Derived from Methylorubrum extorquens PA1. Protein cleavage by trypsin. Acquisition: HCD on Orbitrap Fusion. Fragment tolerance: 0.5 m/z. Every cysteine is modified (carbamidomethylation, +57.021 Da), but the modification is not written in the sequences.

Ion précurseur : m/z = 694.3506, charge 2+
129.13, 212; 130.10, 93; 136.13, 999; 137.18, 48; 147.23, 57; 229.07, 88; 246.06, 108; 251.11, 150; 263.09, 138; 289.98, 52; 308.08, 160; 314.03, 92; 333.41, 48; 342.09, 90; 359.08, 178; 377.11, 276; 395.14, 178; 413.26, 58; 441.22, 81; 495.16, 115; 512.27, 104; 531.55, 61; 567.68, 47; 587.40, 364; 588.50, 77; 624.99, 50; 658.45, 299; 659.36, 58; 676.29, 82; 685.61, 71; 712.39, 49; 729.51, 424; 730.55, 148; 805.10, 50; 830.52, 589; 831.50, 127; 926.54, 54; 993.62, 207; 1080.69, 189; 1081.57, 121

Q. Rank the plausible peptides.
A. SGYSYTAAPMIVK [very strong]

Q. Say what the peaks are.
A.
147.23	y1
246.06	y2
359.08	y3
587.40	y5
658.45	y6
729.51	y7
830.52	y8
993.62	y9
1080.69	y10
308.08	b3
395.14	b4
129.13	y1-H2O
229.07	y2-NH3
289.98	b3-H2O
377.11	b4-H2O
685.61	precursor-H2O++
136.13	imm. Y
588.50	y5 isotope
730.55	y7 isotope
831.50	y8 isotope
1081.57	y10 isotope

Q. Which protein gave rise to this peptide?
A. Dehydrogenase (BK022_18175, A0A1S1P2Q2), residues 175 to 187 (shared; other genes: 1).